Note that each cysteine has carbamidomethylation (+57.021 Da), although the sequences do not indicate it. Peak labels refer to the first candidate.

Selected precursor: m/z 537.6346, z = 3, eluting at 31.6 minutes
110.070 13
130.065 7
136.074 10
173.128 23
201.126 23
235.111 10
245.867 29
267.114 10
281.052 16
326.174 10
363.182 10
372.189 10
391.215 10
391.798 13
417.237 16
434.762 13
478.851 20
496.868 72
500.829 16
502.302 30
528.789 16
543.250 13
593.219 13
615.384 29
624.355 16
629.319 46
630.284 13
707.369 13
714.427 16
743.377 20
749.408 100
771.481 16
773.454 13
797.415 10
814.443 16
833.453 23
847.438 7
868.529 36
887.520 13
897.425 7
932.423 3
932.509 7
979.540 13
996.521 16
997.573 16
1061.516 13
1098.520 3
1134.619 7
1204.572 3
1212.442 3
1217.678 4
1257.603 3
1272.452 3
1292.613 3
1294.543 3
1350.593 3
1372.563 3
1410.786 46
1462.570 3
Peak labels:
- 749.408: y13(2+)
- 1410.786: y12
- 868.529: y8
- 502.302: y4
- 615.384: y5
- 173.128: a2
- 201.126: b2
- 743.377: b6
- 771.481: y7
- 624.355: y11(2+)
- 996.521: b9
- 997.573: y9
- 110.070: immonium H
- 434.762: y8(2+)
- 979.540: y9-18
- 136.074: immonium Y
- 363.182: b6-18(2+)
- 372.189: b6(2+)
- 1134.619: y10
Matches:
1. LSYLHEPGVLQNLK | high
Elemental formula: C74H119N19O21
Matched intensity: 47%
Cleavages seen: 9 of 13
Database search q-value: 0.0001
Stretches of unproven order: G8-V9, Q11-K14

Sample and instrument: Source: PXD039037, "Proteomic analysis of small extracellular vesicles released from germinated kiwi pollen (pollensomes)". This sample is of Actinidia chinensis origin. Sample details: material: extracellular vesicles from pollen; treatment: germinated pollen; medium: germination medium (10% sucrose, boric acid, calcium nitrate). Digest: trypsin. The spectra were recorded on TripleTOF 6600.